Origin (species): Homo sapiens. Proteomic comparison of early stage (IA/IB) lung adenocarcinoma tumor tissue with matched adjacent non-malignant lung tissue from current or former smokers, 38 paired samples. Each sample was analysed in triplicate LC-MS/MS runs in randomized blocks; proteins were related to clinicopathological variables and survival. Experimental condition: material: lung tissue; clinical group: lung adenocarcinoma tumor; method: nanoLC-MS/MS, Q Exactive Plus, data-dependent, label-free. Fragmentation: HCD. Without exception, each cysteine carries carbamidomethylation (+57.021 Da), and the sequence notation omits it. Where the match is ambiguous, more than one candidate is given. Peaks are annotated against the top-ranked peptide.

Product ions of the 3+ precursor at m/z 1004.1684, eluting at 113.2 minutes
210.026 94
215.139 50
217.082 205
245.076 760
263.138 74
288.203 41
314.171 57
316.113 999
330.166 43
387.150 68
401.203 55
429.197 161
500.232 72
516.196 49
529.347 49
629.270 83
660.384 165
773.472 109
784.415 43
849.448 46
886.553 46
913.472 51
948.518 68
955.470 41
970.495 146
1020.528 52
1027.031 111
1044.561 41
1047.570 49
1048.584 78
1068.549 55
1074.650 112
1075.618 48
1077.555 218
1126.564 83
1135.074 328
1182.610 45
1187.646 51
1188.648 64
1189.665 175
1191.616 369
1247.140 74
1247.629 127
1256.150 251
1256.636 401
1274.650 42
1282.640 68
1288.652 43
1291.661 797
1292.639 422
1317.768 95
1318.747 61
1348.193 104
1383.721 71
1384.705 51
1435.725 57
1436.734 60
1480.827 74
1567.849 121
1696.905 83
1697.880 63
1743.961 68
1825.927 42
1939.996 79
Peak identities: 288.20 (y2 +LR) | 529.35 (y4 +QL) | 660.38 (y5 +M) | 773.47 (y6 +I) | 886.55 (y7 +L) | 1074.65 (y9 +ST) | 1189.67 (y10 +D) | 1317.77 (y11 +K) | 1480.83 (y12 +Y) | 1567.85 (y13 +S) | 784.42 (y13++) | 1696.91 (y14 +E) | 1825.93 (y15 +E) | 913.47 (y15++) | 1940.00 (y16 +N) | 970.50 (y16++) | 1027.03 (y17++ +L) | 1077.56 (y18++ +T) | 1135.07 (y19++ +D) | 1191.62 (y20++ +L) | 1256.15 (y21++ +E) | 1291.66 (y22++ +A) | 1348.19 (y23++ +I) | 1383.72 (y24++ +A) | 245.08 (b2 +DE) | 316.11 (b3 +A) | 429.20 (b4 +I) | 500.23 (b5 +A) | 629.27 (b6 +E) | 1068.55 (y18-H2O++) | 1126.56 (y19-NH3++) | 1182.61 (y20-H2O++) | 1247.14 (y21-H2O++) | 1247.63 (y21-NH3++) | 1282.64 (y22-H2O++) | 217.08 (a2) | 401.20 (a4) | 215.14 (int. TL) | 314.17 (int. EAI) | 330.17 (int. LDT)
Candidate sequences: {"DEAIAELDTLNEESYKDSTLIMQLLR": "confident, 99%"}
Formula: C129H212N32O48S; Precursor mass error: -0.6 ppm; Bonds covered: 21 of 25; Protein: 14-3-3 protein beta/alpha (YWHAB, P31946); Residues: 199-224; Measured neutral mass: 3009.483 Da